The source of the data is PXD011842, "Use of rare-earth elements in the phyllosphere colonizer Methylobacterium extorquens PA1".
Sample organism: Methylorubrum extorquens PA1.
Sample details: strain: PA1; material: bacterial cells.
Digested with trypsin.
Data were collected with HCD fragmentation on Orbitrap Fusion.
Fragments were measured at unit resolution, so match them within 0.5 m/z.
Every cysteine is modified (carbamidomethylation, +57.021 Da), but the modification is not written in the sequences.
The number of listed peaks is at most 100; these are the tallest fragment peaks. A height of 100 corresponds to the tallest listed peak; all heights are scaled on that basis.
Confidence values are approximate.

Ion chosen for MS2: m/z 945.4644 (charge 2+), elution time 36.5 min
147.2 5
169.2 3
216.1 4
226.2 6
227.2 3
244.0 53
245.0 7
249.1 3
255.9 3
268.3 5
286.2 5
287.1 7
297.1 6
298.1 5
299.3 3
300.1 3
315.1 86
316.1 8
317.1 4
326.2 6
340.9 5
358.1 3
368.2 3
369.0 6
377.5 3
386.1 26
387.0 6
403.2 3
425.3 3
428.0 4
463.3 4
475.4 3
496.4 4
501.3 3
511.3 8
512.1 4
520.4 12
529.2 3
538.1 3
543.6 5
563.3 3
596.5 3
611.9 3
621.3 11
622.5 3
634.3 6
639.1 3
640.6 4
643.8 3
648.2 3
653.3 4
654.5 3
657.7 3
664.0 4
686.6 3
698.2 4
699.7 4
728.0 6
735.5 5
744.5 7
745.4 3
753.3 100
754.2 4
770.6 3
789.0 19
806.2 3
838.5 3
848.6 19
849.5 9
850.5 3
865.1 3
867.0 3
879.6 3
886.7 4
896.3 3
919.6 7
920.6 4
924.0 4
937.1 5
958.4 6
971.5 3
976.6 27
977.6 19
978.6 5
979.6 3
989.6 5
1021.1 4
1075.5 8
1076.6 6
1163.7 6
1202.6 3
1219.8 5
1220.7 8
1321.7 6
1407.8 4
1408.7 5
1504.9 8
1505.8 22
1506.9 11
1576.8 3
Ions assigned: y1 (147.2) | y5 (463.3) | y6 (520.4) | y7 (621.3) | y10 (848.6) | y11 (919.6) | y12 (976.6) | y13 (1075.5) | y17 (1407.8) | y18 (1504.9) | y18++ (753.3) | b2 (244.0) | b3 (315.1) | b4 (386.1) | b11 (971.5) | y15-NH3 (1202.6) | b2-H2O (226.2) | b3-H2O (297.1) | b4-H2O (368.2) | b4-NH3 (369.0) | b7-H2O (653.3) | b10-H2O (896.3) | a2 (216.1) | a3 (287.1) | b4 13C (387.0) | y10 13C (849.5) | y11 13C (920.6) | y12 13C (977.6) | y13 13C (1076.6)
Assignment: NEAAPSTGSVGAGGLTGSGATK - 99%
Formula: C76H128N24O32
Calculated monoisotopic mass: 1888.9126 Da
Precursor mass error: +0.8 ppm
Matched intensity: 58%
Cleavages seen: 12 of 21
From protein: Uncharacterized protein (TK0001_3558, A0A2N9ASL3)
Location: 41-62
Protein's organism: Methylorubrum extorquens
Order taken from the database: N1-E2, S6-S9, G13-L15, S18-T21